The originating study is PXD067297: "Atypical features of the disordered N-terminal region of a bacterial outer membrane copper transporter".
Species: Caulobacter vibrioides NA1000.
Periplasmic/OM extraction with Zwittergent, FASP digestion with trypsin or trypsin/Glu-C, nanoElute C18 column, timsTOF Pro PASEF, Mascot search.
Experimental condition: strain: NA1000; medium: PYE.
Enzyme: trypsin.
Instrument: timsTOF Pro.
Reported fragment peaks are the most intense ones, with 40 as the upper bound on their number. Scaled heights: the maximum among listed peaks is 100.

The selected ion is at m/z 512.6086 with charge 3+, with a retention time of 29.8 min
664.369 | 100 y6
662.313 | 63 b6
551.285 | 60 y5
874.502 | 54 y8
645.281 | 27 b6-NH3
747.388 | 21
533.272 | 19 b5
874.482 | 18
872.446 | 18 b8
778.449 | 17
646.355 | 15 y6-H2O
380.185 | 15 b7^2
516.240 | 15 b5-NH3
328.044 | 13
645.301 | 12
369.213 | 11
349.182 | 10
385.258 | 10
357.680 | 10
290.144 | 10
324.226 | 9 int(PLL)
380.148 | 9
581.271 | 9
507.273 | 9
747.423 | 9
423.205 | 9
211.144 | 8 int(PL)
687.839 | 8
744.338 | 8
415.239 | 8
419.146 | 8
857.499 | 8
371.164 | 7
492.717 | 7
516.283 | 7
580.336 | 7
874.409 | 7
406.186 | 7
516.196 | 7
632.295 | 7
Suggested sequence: KYPGSEPLLTTAMK
Reliability: very likely, 90%
Elemental formula: C69H114N16O21S
Calculated monoisotopic mass: 1534.8065 Da
Share of listed intensity explained: 59%
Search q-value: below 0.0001
Precursor neutral mass: 1534.804 Da
Specificity: one end was not made by the enzyme
Stretches of unproven order: K1-S5, T10-K14